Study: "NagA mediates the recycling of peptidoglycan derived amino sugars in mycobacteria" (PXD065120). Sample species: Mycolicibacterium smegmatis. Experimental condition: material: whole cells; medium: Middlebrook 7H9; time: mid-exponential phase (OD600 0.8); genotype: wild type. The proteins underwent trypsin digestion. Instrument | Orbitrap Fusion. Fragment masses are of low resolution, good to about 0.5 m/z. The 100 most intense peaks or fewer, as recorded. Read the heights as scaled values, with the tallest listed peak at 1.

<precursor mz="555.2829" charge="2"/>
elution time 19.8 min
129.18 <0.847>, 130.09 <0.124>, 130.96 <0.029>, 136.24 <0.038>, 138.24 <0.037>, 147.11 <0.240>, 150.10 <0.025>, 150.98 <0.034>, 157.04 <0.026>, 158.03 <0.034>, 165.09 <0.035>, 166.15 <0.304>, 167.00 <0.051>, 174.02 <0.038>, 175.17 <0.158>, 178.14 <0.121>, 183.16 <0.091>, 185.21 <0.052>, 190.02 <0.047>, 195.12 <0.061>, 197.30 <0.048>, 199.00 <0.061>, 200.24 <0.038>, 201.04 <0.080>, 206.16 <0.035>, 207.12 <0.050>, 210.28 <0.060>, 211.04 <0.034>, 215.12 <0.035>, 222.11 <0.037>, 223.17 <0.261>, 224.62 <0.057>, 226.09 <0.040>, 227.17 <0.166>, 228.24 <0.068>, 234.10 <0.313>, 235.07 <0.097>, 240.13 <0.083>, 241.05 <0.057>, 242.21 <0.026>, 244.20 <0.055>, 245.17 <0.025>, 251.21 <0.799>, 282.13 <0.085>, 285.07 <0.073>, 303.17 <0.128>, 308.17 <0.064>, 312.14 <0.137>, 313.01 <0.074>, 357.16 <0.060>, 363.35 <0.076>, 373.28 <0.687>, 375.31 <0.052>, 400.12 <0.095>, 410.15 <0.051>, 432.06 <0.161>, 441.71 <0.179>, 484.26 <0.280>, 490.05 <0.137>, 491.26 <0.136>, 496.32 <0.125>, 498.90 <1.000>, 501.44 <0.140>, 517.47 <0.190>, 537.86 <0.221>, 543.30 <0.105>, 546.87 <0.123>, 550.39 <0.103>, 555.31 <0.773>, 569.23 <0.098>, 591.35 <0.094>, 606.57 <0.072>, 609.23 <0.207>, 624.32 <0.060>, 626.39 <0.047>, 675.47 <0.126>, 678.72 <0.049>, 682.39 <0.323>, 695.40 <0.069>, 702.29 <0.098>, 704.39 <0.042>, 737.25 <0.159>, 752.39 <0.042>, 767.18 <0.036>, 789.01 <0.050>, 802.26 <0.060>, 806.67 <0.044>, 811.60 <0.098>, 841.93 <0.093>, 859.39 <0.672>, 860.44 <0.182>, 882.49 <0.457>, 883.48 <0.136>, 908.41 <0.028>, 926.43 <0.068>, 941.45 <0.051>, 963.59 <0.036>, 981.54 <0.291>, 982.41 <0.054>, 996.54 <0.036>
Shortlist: {"LHGSVDQPEK": "very high"}
Formula: C47H76N14O17; Calculated monoisotopic mass: 1108.5513 Da; Share of listed intensity explained: 41%; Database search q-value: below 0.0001; Protein: Uncharacterized protein (MSMEI_1229, I7F7Z3); Species: Mycolicibacterium smegmatis; Measured neutral mass: 1108.551 Da; Stretches of unproven order: S4-D6, P8-E9
Fragment ions:
129.18,y1-H2O
147.11,y1
223.17,a2
251.21,b2
308.17,b3
373.28,y3
484.26,y4-NH3
498.90,y9^2
501.44,y4
591.35,b6-H2O
609.23,b6
737.25,b7
802.26,y7
859.39,y8
860.44,y8 iso1
963.59,b9
996.54,y9